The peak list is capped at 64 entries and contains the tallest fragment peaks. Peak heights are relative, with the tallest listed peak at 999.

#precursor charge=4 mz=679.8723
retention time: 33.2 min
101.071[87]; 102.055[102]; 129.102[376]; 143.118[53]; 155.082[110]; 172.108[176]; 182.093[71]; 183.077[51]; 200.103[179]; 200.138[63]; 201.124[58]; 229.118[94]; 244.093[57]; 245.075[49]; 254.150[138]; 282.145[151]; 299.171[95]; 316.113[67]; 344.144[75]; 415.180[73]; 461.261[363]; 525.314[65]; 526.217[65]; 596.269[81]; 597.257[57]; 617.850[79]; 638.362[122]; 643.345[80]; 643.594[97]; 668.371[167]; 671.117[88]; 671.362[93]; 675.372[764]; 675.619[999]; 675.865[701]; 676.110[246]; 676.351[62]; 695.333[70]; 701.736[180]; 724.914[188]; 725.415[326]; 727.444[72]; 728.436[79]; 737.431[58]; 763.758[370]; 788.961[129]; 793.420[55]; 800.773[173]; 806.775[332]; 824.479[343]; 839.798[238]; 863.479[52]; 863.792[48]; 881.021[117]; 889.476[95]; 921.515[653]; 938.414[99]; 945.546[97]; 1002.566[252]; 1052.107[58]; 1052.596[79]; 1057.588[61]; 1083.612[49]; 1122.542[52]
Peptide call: QAVEDAVNEIAKITGQKPSVTYARK
ID confidence: very high
Molecular formula: C118H198N34O39
Share of listed intensity explained: 84%
Backbone bonds with an ion: 17 of 24
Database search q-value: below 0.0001
Protein match: Large ribosomal subunit protein uL5 (rplE, B2UQM3)
Location: 50-74
Stretches of unproven order: I10-A11, G15-Q16, P18-S19, T21-K25
Annotation:
* 101.071 = a1
* 102.055 = imm E
* 129.102 = y1-H2O
* 172.108 = a2
* 182.093 = b2-H2O
* 183.077 = b2-NH3
* 200.103 = b2
* 200.138 = internal AK
* 201.124 = internal VT
* 229.118 = internal VE
* 244.093 = internal NE
* 245.075 = internal ED
* 282.145 = b3-NH3
* 299.171 = b3
* 316.113 = internal EDA
* 344.144 = internal VED
* 415.180 = internal AVED
* 461.261 = y8++
* 525.314 = y9++
* 526.217 = b5-NH3
* 596.269 = b6-H2O
* 597.257 = b6-NH3
* 617.850 = y11++
* 638.362 = y5
* 668.371 = y12++
* 675.372 = parent-H2O++++
* 675.619 = parent-NH3++++
* 675.865 = parent-NH3++++ 13C
* 676.110 = parent-NH3++++ 13C2
* 695.333 = b7-H2O
* 701.736 = y19+++
* 724.914 = y13++
* 725.415 = y20+++
* 737.431 = y6
* 763.758 = y21+++
* 788.961 = y14++
* 806.775 = y22+++
* 839.798 = y23+++
* 863.479 = y24+++
* 881.021 = y16++
* 889.476 = b17-H2O++
* 921.515 = y8
* 938.414 = b9-H2O
* 945.546 = y17++
* 1002.566 = y18++
* 1052.107 = y19++
* 1122.542 = b11-H2O

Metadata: The specimen is from Akkermansia muciniphila ATCC BAA-835. Sample conditions: strain: MucT (ATCC BAA-835); material: cells; medium: basal medium; treatment: vehicle control; time: 21 h. Enzyme used for proteolysis: trypsin. Setup: Orbitrap Exploris 480, HCD.